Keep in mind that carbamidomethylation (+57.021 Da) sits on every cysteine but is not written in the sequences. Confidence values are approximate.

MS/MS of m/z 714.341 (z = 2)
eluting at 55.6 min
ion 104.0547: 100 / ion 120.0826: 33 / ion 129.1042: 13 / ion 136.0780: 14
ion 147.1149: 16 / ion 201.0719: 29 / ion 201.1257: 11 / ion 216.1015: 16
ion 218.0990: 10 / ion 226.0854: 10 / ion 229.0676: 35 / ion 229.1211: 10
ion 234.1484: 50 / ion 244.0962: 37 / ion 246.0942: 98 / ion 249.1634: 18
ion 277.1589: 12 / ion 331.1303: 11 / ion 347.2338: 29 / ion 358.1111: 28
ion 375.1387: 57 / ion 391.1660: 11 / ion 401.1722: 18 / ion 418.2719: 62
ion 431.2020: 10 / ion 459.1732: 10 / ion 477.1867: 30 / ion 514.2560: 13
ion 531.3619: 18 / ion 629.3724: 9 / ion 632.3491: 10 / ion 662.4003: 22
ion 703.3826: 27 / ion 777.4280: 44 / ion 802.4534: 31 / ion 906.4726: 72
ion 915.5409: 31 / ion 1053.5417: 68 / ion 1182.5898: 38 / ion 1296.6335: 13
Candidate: MNEFEDMIALSK
Match probability: 99%
Mods: none
Explained intensity: 77%
Bond coverage: 11 of 11
Protein: Adapter protein MecA (mecA, A0A2R7ZZA9)
Protein positions: 135-146
Measured neutral mass: 1426.667 Da
Identified fragments: {"104.0547": "M immonium", "120.0826": "F immonium", "129.1042": "y1-18", "147.1149": "y1", "201.1257": "int LS", "216.1015": "int NE-28", "218.0990": "a2", "226.0854": "int NE-18", "229.0676": "b2-17", "234.1484": "y2", "244.0962": "int NE", "246.0942": "b2", "347.2338": "y3", "358.1111": "b3-17", "375.1387": "b3", "391.1660": "int NEF", "418.2719": "y4", "431.2020": "int DMIA", "531.3619": "y5", "662.4003": "y6", "777.4280": "y7", "906.4726": "y8", "1053.5417": "y9", "1182.5898": "y10", "1296.6335": "y11"}
Probably co-isolated: GDLDILVATDVAAR (2+), giving b4 401.1722, b5 514.2560, y6 632.3491, y7 703.3826, y8 802.4534, y9 915.5409

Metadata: Recorded for this sample: material: bacterial cells; medium: meat simulation medium; time: exponential growth phase. Digestion of the proteins employed trypsin. Fragmentation by HCD; spectra measured on Q Exactive HF-X.